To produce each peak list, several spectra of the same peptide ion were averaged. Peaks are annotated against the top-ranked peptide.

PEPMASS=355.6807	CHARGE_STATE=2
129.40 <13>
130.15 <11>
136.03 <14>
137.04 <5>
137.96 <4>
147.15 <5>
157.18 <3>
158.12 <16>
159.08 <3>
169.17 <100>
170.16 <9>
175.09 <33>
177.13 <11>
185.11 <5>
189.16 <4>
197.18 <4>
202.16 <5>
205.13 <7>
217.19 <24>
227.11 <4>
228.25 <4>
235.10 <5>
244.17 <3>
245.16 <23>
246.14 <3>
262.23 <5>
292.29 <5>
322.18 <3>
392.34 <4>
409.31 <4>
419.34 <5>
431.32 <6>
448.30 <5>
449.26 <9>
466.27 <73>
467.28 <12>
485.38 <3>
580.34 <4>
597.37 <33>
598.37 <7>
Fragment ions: y2 +IG = 189.16; y4 +YG = 409.31; y5 +G = 466.27; y6 +M = 597.37; b2 +LM = 245.16; b2-18 = 227.11; a2 = 217.19; imm(Y) = 136.03; y5 isotope = 467.28; y6 isotope = 598.37
Call: LMGYGIG (prob. 0.99)
Mods: none | Molecular formula: C32H51N7O9S | Theoretical neutral mass: 709.3469 Da | Share of listed intensity explained: 40% | Bond coverage: 4 of 6 | Order not shown by the fragments: Y4-G5, I6-G7

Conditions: The sample analysed here came from Zea mays. Fragmentation was carried out by HCD. Fragment masses are of low resolution, good to about 0.5 m/z.